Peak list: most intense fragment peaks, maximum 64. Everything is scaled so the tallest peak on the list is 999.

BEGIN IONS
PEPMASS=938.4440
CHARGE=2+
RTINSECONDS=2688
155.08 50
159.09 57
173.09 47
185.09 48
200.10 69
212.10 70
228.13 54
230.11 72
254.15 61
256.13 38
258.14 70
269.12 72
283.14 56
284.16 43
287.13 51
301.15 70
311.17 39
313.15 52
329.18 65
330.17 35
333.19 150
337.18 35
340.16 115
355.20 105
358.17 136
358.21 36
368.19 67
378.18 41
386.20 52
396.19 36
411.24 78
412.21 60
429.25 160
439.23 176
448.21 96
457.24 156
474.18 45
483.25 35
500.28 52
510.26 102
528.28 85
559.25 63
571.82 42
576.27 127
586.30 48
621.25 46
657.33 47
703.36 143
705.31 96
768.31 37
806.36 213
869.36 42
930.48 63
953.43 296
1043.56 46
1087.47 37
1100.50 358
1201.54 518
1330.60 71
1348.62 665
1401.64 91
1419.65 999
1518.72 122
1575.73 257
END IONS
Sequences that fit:
1. AGATGVAFTFFTEQDWK 99%
Modifications: none
Monoisotopic mass: 1874.8839 Da
Bonds covered: 13 of 16
Stretches of unproven order: A1-A3, W16-K17
Fragment matches: [(155.08, "int. AT-18"), (173.09, "int. AT"), (200.10, "b3"), (212.10, "int. GAT-18"), (228.13, "int. GVA"), (230.11, "int. GAT"), (258.14, "int. TGV"), (283.14, "b4-18"), (287.13, "int. GATG"), (301.15, "b4"), (329.18, "int. ATGV"), (330.17, "a5"), (333.19, "y2"), (340.16, "b5-18"), (358.17, "b5"), (378.18, "int. FTF-18"), (396.19, "int. FTF"), (439.23, "b6-18"), (448.21, "y3"), (457.24, "b6"), (474.18, "int. TEQD"), (500.28, "a7"), (510.26, "b7-18"), (528.28, "b7"), (559.25, "y4-17"), (576.27, "y4"), (657.33, "b8-18"), (705.31, "y5"), (806.36, "y6"), (953.43, "y7"), (1100.50, "y8"), (1201.54, "y9"), (1330.60, "y10-18"), (1348.62, "y10"), (1401.64, "y11-18"), (1419.65, "y11"), (1518.72, "y12"), (1575.73, "y13")]

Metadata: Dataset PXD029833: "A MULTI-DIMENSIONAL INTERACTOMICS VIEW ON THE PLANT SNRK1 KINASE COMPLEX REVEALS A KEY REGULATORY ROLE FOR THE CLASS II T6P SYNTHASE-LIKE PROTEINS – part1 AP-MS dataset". The sample was taken from Arabidopsis thaliana. Protease for the digest: trypsin.